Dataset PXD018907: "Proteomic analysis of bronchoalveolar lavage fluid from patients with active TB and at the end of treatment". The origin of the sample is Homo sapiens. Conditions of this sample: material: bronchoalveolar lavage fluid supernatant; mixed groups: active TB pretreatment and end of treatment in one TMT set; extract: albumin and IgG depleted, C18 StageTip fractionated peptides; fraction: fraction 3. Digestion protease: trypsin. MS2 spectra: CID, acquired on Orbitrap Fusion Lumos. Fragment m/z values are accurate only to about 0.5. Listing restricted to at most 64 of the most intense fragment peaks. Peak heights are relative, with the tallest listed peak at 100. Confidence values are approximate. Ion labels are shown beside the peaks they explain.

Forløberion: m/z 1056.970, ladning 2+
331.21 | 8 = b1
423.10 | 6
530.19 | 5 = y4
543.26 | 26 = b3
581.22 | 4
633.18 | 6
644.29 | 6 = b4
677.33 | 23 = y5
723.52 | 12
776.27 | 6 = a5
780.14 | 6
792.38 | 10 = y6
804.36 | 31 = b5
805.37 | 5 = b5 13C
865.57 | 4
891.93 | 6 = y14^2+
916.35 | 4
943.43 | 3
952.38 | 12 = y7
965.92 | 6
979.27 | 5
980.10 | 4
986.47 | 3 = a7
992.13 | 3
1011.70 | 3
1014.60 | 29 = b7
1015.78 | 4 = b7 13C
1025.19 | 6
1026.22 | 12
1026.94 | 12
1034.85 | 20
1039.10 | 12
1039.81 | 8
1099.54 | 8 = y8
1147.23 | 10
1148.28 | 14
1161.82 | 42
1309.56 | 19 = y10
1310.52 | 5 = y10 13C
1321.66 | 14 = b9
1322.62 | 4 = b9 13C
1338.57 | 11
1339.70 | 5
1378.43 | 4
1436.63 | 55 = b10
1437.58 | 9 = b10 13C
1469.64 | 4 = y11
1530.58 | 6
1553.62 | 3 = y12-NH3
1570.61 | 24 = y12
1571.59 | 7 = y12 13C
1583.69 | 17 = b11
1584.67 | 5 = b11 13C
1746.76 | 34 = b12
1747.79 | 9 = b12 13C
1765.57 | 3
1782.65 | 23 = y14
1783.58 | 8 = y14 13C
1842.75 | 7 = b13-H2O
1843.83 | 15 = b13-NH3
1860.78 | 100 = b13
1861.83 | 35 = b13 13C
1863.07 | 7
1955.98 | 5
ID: (+229.16)-TPDTC(+57.02)PLFC(+57.02)DFYNPH
Posterior probability: 99%
Modified residues: a TMT 6/10/11-plex tag on the N-terminus, carbamidomethylation on C5 and carbamidomethylation on C9; Monoisotopic mass: 2111.9284 Da; Protein match: Mucin-5B (MUC5B, Q9HC84); Precursor neutral mass: 2111.925 Da; Specificity: one end was not made by the enzyme; Residues the ladder does not order: P2-D3, P6-L7, P14-H15